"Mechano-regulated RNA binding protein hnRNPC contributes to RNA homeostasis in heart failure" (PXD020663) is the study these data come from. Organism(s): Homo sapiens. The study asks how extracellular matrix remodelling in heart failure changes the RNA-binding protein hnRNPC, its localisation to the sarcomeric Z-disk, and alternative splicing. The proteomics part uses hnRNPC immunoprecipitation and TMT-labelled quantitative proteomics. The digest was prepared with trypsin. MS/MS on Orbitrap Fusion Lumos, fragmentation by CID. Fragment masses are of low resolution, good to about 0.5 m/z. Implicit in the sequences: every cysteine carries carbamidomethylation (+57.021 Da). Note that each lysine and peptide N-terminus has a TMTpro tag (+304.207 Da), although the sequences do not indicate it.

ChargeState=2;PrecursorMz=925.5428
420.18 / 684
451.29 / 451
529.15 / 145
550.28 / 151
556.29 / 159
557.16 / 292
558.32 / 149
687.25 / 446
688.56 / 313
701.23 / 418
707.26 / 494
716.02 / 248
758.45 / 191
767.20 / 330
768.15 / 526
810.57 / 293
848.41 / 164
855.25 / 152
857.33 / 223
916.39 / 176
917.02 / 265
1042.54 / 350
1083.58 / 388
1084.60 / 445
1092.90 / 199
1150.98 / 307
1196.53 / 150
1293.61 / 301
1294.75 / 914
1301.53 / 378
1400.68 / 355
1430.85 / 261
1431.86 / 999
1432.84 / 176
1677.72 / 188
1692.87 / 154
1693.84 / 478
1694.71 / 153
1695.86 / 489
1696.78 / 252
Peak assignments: {"451.29": "y1", "550.28": "y2", "687.25": "y3", "758.45": "y4", "857.33": "y5", "1083.58": "y7", "1196.53": "y8", "1293.61": "y9", "1430.85": "y10", "716.02": "y10++", "420.18": "b1", "557.16": "b2", "767.20": "b4", "529.15": "a2", "916.39": "p-H2O++"}
Suggested sequence: DHPLPEVAHVK - near certain, 99%
Modified residues: only the fixed ones
Precursor error: +0.2 ppm
Explained intensity: 34%
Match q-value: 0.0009
Protein's organism: Homo sapiens